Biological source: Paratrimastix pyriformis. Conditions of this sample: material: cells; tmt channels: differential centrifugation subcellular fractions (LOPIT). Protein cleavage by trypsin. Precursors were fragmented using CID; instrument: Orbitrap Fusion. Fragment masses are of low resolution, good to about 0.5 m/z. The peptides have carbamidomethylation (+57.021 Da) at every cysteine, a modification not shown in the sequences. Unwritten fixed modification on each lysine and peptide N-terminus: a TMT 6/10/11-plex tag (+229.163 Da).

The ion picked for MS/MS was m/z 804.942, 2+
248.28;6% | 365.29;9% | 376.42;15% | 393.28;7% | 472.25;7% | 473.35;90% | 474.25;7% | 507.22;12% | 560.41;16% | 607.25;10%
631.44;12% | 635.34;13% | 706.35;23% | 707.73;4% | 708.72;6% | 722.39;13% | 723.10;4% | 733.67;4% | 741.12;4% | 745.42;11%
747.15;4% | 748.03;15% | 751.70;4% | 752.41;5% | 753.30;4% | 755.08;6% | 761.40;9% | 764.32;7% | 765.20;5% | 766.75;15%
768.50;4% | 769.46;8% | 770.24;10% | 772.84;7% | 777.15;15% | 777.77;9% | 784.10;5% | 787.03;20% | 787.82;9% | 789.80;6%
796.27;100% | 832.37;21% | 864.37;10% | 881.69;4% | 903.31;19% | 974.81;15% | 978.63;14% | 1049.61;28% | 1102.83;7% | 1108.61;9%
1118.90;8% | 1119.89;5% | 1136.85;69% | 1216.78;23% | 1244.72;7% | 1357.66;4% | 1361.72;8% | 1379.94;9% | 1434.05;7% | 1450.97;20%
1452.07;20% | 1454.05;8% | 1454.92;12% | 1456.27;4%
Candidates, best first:
1. YNQAASNASPK	near certain, 99%
PTMs: only the fixed ones; Chemical formula: C64[13C]8H115N17[15N]2O22; Calculated mass: 1607.8673 Da; Bond coverage: 10 of 10; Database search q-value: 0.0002; Observed mass: 1607.869 Da
Annotated peaks:
248.28;6% ? | 365.29;9% a1 | 376.42;15% y1 | 393.28;7% b1 | 472.25;7% ? | 473.35;90% y2 | 474.25;7% y2 iso1 | 507.22;12% b2 | 560.41;16% y3 | 607.25;10% a3
631.44;12% y4 | 635.34;13% b3 | 706.35;23% b4 | 707.73;4% ? | 708.72;6% ? | 722.39;13% ? | 723.10;4% ? | 733.67;4% ? | 741.12;4% ? | 745.42;11% y5
747.15;4% ? | 748.03;15% ? | 751.70;4% ? | 752.41;5% ? | 753.30;4% ? | 755.08;6% ? | 761.40;9% ? | 764.32;7% ? | 765.20;5% ? | 766.75;15% ?
768.50;4% ? | 769.46;8% ? | 770.24;10% ? | 772.84;7% ? | 777.15;15% ? | 777.77;9% ? | 784.10;5% ? | 787.03;20% ? | 787.82;9% ? | 789.80;6% ?
796.27;100% p-H2O++ | 832.37;21% y6 | 864.37;10% b6 | 881.69;4% ? | 903.31;19% y7 | 974.81;15% y8 | 978.63;14% b7 | 1049.61;28% b8 | 1102.83;7% ? | 1108.61;9% a9
1118.90;8% ? | 1119.89;5% ? | 1136.85;69% b9 | 1216.78;23% y10 | 1244.72;7% ? | 1357.66;4% ? | 1361.72;8% ? | 1379.94;9% ? | 1434.05;7% ? | 1450.97;20% ?
1452.07;20% ? | 1454.05;8% ? | 1454.92;12% ? | 1456.27;4% ?